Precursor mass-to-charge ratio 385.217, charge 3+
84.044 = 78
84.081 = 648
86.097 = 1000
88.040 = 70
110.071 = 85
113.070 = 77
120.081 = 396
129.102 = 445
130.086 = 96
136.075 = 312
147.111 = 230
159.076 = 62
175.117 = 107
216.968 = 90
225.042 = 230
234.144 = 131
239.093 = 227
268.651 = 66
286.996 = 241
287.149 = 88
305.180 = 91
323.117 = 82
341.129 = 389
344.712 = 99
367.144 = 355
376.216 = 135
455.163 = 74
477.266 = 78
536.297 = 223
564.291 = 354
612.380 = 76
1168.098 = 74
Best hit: FRPYLTAASK (0.99)
Molecular formula: C54H84N14O14 | Calculated monoisotopic mass: 1152.6291 Da | Explained intensity: 64% | Source protein: Putative methyltransferase YMR310C (YMR310C, Q04867) | Residues: 101-110 | Organism: Saccharomyces cerevisiae | Neutral mass: 1152.629 Da
Fragment matches: imm K-NH3 84.08, imm L/I 86.10, imm F 120.08, y1-H2O 129.10, y1-NH3 130.09, imm Y 136.08, y1 147.11, internal AS 159.08, y2 234.14, b2-NH3 287.15, y3 305.18, y4 376.22, y5 477.27, a4 536.30, b4 564.29

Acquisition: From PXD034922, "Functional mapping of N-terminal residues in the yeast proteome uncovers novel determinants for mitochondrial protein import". Organism: Saccharomyces cerevisiae. The sample: strain: BY4741; material: cells; genotype: NAT3-protein A tagged; treatment: bait Nat3p (NatB); extract: IgG affinity purification of translating ribosomes (sel-TRAP). The peptides come from proteins digested with trypsin. MS instrument: Q Exactive | fragmentation: HCD.